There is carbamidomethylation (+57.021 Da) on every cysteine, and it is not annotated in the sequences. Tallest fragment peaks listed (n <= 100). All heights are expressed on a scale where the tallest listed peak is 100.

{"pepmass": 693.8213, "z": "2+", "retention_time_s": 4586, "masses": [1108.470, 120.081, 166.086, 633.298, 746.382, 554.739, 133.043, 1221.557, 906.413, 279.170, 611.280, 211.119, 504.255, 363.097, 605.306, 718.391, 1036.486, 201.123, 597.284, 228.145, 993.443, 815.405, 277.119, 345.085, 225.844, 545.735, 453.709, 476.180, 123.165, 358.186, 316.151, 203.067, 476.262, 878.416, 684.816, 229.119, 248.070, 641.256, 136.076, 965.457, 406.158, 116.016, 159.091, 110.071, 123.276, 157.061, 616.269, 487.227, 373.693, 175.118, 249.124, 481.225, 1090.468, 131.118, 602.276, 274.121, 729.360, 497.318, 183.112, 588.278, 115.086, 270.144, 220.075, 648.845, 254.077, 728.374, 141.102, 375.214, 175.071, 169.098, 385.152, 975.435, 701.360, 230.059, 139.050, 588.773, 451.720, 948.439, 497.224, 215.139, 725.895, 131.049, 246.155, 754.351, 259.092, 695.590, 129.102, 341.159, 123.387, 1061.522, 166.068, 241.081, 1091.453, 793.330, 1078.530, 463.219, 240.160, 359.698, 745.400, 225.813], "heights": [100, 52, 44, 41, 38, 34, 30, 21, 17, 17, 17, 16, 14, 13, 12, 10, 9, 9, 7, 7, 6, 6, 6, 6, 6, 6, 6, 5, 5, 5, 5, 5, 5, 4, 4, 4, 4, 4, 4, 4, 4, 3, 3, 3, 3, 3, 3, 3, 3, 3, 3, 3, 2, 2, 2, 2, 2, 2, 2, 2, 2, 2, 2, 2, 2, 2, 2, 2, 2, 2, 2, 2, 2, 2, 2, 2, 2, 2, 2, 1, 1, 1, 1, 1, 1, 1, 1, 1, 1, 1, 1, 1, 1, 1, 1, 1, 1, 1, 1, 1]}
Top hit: ARFEELCSDLF, probability 0.99
Modifications: only the fixed ones; Elemental formula: C61H91N15O20S; Theoretical neutral mass: 1385.6286 Da; Precursor error: -0.4 ppm; Cleavages seen: 9 of 10; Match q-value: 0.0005; Observed mass: 1385.628 Da
Explained peaks:
* 120.08 = imm. F
* 133.04 = imm. C(cam)
* 166.09 = y1
* 175.07 = internal-SD-CO
* 201.12 = internal-DL-CO
* 203.07 = internal-SD
* 211.12 = b2-NH3
* 220.08 = internal-CS-CO
* 228.15 = b2
* 229.12 = internal-DL
* 230.06 = internal-CS-H2O
* 241.08 = internal-EE-H2O
* 248.07 = internal-CS
* 249.12 = internal-FE-CO
* 259.09 = internal-EE
* 274.12 = internal-LC
* 277.12 = internal-FE
* 279.17 = y2
* 316.15 = internal-SDL
* 345.09 = internal-CSD-H2O
* 358.19 = b3-NH3
* 363.10 = internal-CSD
* 373.69 = b6^2
* 375.21 = b3
* 406.16 = internal-FEE
* 453.71 = b7^2
* 463.22 = y4-H2O
* 476.18 = internal-LCSD
* 476.26 = a4
* 481.23 = y4
* 487.23 = b4-NH3
* 497.22 = b8^2
* 504.26 = b4
* 545.74 = b9-H2O^2
* 554.74 = b9^2
* 602.28 = b10-H2O^2
* 605.31 = a5
* 611.28 = b10^2
* 616.27 = b5-NH3
* 633.30 = b5
* 641.26 = y5
* 684.82 = precursor-H2O^2
* 718.39 = a6
* 728.37 = b6-H2O
* 729.36 = b6-NH3
* 746.38 = b6
* 878.42 = a7
* 906.41 = b7
* 975.44 = b8-H2O
* 993.44 = b8
* 1090.47 = b9-H2O
* 1091.45 = b9-NH3
* 1108.47 = b9
* 1221.56 = b10

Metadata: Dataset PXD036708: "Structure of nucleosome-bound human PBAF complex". In terms of species, the sample is from Homo sapiens. Digestion of the proteins employed trypsin. Note that the data were acquired on Q Exactive with HCD fragmentation.